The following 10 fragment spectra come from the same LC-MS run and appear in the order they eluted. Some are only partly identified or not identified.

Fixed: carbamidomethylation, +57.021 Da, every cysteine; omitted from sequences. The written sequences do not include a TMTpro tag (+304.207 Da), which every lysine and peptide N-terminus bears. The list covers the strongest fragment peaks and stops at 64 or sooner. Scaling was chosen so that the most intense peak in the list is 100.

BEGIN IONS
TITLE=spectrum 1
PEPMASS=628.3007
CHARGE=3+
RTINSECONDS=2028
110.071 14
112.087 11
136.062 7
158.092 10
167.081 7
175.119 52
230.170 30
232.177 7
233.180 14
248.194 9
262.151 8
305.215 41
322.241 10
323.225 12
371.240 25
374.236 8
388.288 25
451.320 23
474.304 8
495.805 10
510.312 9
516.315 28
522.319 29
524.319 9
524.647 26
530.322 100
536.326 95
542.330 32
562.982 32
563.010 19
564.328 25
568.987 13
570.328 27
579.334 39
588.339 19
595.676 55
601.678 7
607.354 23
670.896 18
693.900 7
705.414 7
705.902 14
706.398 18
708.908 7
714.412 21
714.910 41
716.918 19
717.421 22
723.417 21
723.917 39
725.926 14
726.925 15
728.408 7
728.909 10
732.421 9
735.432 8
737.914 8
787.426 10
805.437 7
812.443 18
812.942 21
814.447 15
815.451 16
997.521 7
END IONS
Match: no reliable match

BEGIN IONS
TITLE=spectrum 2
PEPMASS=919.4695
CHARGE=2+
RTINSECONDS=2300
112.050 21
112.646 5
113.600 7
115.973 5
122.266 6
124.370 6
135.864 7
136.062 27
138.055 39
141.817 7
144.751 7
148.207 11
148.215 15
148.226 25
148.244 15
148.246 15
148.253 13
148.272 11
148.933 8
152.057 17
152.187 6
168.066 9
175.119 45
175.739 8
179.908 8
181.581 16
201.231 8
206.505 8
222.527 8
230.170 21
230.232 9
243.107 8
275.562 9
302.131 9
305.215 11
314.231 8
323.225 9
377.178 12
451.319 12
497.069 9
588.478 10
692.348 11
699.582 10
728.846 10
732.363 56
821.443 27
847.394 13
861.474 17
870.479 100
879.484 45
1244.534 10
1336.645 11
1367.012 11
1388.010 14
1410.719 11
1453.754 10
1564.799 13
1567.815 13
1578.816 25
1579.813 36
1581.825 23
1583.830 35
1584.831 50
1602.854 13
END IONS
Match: no confident match

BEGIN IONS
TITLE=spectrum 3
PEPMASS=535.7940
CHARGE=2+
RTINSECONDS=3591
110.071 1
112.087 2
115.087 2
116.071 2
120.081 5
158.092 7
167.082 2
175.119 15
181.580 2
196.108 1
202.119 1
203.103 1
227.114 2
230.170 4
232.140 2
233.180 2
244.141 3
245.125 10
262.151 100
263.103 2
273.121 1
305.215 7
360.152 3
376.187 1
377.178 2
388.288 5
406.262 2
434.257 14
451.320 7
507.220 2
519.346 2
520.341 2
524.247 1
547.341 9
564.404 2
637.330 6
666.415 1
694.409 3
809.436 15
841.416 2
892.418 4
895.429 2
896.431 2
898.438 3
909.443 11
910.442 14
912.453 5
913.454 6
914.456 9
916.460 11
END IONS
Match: not identified

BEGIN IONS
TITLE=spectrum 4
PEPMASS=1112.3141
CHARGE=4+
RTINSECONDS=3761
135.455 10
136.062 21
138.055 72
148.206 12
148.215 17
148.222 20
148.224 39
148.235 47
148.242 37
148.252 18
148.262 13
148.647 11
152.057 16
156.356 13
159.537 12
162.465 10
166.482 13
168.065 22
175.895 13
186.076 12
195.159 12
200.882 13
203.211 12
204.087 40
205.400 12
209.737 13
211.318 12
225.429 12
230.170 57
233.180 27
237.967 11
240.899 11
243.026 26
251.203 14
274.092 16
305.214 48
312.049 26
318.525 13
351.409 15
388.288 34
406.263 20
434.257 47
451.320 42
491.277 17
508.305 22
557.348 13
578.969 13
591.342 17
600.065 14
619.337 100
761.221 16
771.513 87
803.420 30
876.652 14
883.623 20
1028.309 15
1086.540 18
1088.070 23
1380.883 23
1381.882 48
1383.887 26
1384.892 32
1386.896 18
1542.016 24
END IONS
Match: no confident match

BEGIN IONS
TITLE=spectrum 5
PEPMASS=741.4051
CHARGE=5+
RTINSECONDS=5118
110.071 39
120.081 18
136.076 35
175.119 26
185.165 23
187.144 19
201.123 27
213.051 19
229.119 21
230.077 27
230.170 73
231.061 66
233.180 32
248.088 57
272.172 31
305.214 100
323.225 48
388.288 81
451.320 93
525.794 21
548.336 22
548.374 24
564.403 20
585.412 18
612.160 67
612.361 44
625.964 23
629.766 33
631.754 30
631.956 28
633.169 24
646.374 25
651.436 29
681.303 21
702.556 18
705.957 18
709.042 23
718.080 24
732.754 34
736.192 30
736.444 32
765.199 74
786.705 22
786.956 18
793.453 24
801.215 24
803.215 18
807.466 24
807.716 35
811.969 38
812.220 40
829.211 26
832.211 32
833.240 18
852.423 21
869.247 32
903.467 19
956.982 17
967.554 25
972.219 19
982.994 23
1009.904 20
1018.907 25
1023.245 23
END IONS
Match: unassigned

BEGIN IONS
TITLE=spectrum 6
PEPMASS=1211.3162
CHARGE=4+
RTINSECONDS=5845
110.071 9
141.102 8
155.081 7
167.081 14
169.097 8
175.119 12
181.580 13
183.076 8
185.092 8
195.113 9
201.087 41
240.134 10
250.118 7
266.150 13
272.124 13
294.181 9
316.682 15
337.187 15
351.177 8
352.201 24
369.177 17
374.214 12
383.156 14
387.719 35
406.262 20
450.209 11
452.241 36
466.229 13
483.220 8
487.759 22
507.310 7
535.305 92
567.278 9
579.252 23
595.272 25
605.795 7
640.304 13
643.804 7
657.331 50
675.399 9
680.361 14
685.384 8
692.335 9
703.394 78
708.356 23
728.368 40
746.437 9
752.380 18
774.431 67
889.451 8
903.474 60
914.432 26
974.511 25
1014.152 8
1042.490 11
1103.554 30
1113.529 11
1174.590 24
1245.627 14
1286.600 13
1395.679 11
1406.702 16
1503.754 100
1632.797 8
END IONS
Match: unidentified

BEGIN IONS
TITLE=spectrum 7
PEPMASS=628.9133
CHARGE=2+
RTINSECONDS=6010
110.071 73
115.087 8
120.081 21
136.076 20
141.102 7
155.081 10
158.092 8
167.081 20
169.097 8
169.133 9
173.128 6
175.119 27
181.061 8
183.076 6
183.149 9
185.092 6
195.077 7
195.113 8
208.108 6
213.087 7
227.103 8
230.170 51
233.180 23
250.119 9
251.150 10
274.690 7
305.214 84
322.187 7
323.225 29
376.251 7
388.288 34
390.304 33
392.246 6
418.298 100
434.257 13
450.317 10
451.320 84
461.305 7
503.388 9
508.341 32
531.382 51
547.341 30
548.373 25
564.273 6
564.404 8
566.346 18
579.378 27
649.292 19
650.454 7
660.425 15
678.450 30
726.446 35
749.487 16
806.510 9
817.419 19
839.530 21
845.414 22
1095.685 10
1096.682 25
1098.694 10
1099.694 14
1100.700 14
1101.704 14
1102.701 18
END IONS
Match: unassigned

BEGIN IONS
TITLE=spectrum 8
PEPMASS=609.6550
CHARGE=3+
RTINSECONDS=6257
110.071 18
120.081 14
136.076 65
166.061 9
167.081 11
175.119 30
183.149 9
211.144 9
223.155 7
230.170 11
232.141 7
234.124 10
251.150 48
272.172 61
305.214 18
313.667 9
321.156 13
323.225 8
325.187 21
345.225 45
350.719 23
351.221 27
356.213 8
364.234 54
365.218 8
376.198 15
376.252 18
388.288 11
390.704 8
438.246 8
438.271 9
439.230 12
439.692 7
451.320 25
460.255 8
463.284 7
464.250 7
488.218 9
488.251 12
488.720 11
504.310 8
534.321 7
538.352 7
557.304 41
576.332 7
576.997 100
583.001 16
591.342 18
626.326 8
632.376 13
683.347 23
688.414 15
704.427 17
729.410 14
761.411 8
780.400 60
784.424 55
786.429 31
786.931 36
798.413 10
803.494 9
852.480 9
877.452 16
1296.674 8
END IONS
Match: not identified

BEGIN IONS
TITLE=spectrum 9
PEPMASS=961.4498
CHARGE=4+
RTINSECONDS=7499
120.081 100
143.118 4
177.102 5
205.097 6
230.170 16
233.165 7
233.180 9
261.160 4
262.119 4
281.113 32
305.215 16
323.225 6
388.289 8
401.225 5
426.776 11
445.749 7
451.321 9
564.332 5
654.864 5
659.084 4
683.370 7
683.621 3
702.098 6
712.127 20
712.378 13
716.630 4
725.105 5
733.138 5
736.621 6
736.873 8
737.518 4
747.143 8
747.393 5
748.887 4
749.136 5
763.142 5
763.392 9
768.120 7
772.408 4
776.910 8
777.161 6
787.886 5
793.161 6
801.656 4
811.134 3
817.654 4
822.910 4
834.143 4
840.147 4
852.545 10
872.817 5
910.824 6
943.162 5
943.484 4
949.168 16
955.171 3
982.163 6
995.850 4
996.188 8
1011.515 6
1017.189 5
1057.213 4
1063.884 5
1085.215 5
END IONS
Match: KEDLES[+79.9663]GDGNNNQHANLS[+79.9663]NQDDVEK, 25%
Matched peaks:
451.321,y1+
737.518,b1+
305.215,cleaved tag

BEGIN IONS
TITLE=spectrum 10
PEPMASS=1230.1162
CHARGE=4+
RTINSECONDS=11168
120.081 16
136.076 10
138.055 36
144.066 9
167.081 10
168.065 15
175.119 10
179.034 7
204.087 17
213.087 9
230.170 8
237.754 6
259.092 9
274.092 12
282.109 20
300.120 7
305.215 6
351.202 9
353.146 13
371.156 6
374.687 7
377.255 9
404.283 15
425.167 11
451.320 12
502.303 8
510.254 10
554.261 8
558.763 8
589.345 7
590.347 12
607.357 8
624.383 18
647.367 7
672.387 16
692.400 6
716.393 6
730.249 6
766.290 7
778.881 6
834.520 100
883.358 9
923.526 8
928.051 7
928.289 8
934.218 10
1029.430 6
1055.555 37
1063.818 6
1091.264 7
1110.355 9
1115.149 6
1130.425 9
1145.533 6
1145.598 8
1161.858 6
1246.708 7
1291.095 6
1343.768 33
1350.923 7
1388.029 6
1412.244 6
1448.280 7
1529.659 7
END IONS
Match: unidentified

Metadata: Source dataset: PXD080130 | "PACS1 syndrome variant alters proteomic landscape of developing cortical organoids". Material from Homo sapiens was analysed. Sample conditions: material: cortical organoids. Protease used: trypsin. Which instrument and fragmentation? Orbitrap Fusion Lumos and HCD.